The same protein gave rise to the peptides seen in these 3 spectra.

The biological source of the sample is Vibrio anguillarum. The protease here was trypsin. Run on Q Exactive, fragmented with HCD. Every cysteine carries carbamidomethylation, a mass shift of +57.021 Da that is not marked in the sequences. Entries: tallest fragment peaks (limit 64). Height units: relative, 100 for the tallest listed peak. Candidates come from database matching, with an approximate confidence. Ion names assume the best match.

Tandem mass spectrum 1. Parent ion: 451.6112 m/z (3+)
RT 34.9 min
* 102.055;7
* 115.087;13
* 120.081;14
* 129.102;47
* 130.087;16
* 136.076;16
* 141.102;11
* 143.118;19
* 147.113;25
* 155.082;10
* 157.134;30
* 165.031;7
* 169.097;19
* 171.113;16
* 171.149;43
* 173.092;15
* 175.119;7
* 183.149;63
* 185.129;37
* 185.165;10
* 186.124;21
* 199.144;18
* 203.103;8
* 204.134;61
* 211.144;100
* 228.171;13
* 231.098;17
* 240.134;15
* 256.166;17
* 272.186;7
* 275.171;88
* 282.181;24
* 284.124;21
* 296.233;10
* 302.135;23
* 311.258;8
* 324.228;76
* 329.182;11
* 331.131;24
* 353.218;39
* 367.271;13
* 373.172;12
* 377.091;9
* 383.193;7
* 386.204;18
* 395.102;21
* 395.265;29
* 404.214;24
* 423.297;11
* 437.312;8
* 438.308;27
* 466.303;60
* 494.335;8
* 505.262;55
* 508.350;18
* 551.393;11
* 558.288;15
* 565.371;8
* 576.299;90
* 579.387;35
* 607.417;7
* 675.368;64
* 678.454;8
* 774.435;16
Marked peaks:
147.113 y1
204.134 y2
275.171 y3
404.214 y4
505.262 y5
576.299 y6
675.368 y7
774.435 y8
185.129 b2
256.166 b3
353.218 b4
466.303 b5
579.387 b6
678.454 b7
129.102 y1-H2O
130.087 y1-NH3
186.124 y2-H2O
386.204 y4-H2O
558.288 y6-H2O
329.182 y7-H2O 2+
157.134 a2
228.171 a3
438.308 a5
551.393 a6
141.102 AP-CO internal
143.118 VA-CO internal
155.082 AT-H2O internal
169.097 AP internal
171.113 VA internal
171.149 VV-CO internal
173.092 AT internal
183.149 PL-CO internal
199.144 VV internal
203.103 TE-CO internal
211.144 PL internal
231.098 TE internal
240.134 AAP internal
282.181 APL internal
284.124 ATE-H2O internal
302.135 ATE internal
324.228 PLI internal
373.172 ATEA internal
395.265 APLI internal
423.297 PLIV internal
102.055 imm E
Ranking:
1) LAAPLIVVATEAGK (confidence 99%)

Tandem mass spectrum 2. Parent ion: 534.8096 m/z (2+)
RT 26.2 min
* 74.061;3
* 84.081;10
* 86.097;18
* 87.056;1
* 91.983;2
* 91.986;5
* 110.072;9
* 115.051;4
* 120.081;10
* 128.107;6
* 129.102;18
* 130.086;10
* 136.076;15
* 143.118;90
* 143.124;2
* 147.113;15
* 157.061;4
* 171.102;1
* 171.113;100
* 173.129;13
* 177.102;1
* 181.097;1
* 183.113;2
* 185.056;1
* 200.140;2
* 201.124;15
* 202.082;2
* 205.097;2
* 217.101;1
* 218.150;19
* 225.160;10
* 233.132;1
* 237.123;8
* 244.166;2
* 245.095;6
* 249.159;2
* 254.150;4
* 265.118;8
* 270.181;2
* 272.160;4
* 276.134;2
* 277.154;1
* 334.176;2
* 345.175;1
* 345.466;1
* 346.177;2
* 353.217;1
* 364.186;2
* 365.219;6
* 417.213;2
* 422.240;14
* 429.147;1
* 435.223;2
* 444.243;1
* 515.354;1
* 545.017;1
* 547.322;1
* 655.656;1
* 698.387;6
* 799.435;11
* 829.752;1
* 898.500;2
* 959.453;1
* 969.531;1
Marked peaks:
147.113 y1
218.150 y2
365.219 y3
422.240 y4
698.387 y6
799.435 y7
898.500 y8
171.113 b2
270.181 b3
129.102 y1-H2O
130.086 y1-NH3
200.140 y2-H2O
201.124 y2-NH3
353.217 b4-H2O
143.118 a2
177.102 GF-CO internal
205.097 GF internal
237.123 TY-CO internal
249.159 YL-CO internal
254.150 AVT-H2O internal
265.118 TY internal
272.160 AVT internal
276.134 GFA internal
277.154 YL internal
334.176 YLG internal
346.177 VTY-H2O internal
364.186 VTY internal
435.223 AVTY internal
74.061 imm T
84.081 imm K-NH3
86.097 imm L/I
120.081 imm F
136.076 imm Y
Ranking:
1) VAVTYLGFAK (confidence 99%)

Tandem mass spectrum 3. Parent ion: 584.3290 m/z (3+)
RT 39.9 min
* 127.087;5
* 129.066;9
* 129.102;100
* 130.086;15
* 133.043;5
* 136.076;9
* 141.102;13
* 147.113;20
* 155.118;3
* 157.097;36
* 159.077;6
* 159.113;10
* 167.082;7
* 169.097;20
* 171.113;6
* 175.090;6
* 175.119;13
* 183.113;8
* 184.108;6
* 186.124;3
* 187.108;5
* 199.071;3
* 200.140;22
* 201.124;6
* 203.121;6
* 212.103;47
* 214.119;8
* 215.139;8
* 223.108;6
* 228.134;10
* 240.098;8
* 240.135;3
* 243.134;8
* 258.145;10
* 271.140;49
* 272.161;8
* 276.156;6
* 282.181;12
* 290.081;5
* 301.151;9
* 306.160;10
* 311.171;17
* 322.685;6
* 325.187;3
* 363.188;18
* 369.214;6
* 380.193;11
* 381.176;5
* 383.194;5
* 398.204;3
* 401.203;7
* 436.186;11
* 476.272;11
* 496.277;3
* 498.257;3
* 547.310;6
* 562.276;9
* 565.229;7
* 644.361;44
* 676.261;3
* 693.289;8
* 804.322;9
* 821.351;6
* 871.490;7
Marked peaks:
147.113 y1
276.156 y2
363.188 y3
476.272 y4
547.310 y5
644.361 y6
322.685 y6 2+
871.490 y8
157.097 b2
271.140 b3
130.086 y1-NH3
258.145 y2-H2O
129.102 a2
141.102 PA-CO internal
159.113 VS-CO internal
169.097 PA internal
183.113 LS-H2O internal
184.108 PN-CO internal
186.124 VN-CO internal
187.108 VS internal
200.140 NL-CO internal
201.124 LS internal
212.103 PN internal
214.119 VN internal
228.134 NL internal
282.181 LPA internal
301.151 NVS internal
311.171 PNV internal
325.187 NLP internal
369.214 PALS internal
398.204 PNVS internal
498.257 PALSE internal
Ranking:
1) GVNLPNVSVNLPALSEK (confidence 99%)
Likely co-fragmented peptide: TGLELIAMVQQECEK (3+, m/z 583.63): b2 159.077, b3 272.161, b4 401.203, y3 436.186, y4 565.229, y5 693.289, y6 821.351

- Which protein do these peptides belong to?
  Pyruvate kinase (pykF, A0A289G957).

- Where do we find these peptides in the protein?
  VAVTYLGFAK (106-115), GVNLPNVSVNLPALSEK (157-173), LAAPLIVVATEAGK (369-382).

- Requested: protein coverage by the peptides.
  In residues: 41 of 470, or 9%.